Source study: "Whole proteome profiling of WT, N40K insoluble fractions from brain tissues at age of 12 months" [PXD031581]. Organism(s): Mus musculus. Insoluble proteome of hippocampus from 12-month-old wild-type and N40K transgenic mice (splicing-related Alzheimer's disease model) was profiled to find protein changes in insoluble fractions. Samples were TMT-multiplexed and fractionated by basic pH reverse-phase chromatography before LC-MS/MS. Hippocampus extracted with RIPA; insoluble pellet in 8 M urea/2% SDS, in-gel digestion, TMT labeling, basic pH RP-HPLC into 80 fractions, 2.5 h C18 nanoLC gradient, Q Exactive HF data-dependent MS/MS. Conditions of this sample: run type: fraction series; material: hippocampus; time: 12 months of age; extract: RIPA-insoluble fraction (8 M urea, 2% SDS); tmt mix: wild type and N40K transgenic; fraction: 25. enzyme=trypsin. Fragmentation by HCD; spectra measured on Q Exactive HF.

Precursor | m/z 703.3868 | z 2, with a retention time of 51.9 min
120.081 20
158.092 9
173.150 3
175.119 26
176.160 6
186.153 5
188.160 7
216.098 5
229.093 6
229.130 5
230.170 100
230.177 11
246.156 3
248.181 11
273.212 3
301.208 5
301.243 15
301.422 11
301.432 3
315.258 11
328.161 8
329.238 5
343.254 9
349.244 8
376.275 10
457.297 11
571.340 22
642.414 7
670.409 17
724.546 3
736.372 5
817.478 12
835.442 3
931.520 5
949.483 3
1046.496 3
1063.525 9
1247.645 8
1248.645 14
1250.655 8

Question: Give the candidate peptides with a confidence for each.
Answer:
1. (+229.16)-LNNVFNTQAR: 0.90

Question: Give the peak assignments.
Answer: y1+ 175.12 | y2+ 246.16 | y6+ 736.37 | y7+ 835.44 | y8+ 949.48 | y9+ 1063.53 | b1+ 343.25 | b2+ 457.30 | b3+ 571.34 | b4+ 670.41 | b5+ 817.48 | b6+ 931.52 | y1-NH3+ 158.09 | y2-NH3+ 229.13 | y9-NH3+ 1046.50 | a1+ 315.26 | a4+ 642.41 | internal NNV 328.16 | F immonium 120.08 | intact tag 230.17

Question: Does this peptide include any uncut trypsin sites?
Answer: The peptide contains none.

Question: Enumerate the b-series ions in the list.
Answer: b1, b2, b3, b4, b5 and b6.